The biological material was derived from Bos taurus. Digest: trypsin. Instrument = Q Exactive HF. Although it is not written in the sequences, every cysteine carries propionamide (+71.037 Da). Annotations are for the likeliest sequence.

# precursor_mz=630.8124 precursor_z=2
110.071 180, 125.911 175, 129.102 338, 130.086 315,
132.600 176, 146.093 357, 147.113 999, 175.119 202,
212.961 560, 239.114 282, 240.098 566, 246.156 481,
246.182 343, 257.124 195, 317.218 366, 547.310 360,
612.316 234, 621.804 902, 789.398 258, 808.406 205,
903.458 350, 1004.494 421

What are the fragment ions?
129.102  y1-H2O+
130.086  y1-NH3+
147.113  y1+
239.114  b2-H2O+
240.098  b2-NH3+
246.182  y2+
257.124  b2+
317.218  y3+
547.310  y5+
621.804  precursor-H2O++
789.398  y7+
903.458  y8+
1004.494  y9+

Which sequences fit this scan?
QQTNNQTEAVK, 0.99

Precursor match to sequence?
m/z calculated: 630.8126. Resulting error: -0.3 ppm.

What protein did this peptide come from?
DBIRD complex subunit ZNF326 (ZNF326, F1MJM0), residues 373 to 383.

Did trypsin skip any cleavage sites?
Missed cleavages: none.